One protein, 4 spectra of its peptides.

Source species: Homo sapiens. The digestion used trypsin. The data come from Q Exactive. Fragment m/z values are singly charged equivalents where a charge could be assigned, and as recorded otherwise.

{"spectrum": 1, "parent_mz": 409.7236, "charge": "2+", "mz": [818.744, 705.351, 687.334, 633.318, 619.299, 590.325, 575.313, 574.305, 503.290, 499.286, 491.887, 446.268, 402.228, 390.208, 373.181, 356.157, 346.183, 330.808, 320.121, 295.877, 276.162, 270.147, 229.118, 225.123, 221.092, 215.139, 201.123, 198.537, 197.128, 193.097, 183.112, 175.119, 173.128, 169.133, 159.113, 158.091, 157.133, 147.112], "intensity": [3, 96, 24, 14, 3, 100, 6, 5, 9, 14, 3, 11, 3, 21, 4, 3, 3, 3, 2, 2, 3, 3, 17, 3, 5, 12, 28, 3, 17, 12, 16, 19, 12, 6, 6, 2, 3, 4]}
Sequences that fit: {"LDSLNTR": "confident"}
Assigned peaks: 158.091 = y1-NH3, 175.119 = y1, 201.123 = a2, 229.118 = b2, 373.181 = y3-NH3, 390.208 = y3, 503.290 = y4, 590.325 = y5, 687.334 = y6-H2O, 705.351 = y6

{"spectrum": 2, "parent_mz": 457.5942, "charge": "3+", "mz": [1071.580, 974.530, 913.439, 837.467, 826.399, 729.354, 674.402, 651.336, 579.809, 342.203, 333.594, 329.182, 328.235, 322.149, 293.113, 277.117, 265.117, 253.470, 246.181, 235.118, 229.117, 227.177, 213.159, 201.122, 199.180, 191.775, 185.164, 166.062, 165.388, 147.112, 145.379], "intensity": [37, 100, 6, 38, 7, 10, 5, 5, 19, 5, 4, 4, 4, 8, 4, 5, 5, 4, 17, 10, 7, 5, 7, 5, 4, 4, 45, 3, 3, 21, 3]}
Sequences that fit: {"VISPHYDSLLVK": "confident"}
Assigned peaks: 147.112 = y1, 185.164 = a2, 201.122 = internal IS, 213.159 = b2, 235.118 = internal PH, 246.181 = y2, 322.149 = internal SPH, 579.809 = y10++, 674.402 = y6, 837.467 = y7, 974.530 = y8, 1071.580 = y9

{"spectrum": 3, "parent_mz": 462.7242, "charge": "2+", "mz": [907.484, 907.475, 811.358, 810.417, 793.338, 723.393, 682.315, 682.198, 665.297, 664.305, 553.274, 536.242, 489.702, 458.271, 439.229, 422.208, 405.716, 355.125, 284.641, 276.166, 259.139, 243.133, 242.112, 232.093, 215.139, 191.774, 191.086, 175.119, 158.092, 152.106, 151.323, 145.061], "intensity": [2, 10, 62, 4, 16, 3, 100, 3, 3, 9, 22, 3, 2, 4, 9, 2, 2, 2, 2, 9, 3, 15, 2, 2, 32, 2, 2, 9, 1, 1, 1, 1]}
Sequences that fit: {"LEENYTR": "confident"}
Assigned peaks: 158.092 = y1-NH3, 175.119 = y1, 215.139 = a2, 243.133 = b2, 259.139 = y2-NH3, 276.166 = y2, 439.229 = y3, 536.242 = y4-NH3, 553.274 = y4, 664.305 = y5-H2O, 682.315 = y5, 811.358 = y6

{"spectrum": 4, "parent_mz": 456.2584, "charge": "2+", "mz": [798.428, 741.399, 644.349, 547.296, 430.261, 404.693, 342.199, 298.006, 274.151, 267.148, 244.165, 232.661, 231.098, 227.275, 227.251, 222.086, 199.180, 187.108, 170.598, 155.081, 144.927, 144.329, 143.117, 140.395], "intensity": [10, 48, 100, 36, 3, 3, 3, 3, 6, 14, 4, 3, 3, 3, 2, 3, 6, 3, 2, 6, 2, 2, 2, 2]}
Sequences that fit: {"IGPPPAGFR": "confident"}
Assigned peaks: 143.117 = a2, 155.081 = internal GP, 274.151 = y5++, 547.296 = y5, 644.349 = y6, 741.399 = y7, 798.428 = y8

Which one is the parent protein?
Pyruvate carboxylase, mitochondrial (PC, P11498).

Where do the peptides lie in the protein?
LEENYTR (213-219), VISPHYDSLLVK (417-428), IGPPPAGFR (534-542), LDSLNTR (1030-1036).

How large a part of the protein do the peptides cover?
Sequence coverage: 35/1178 residues, 3%.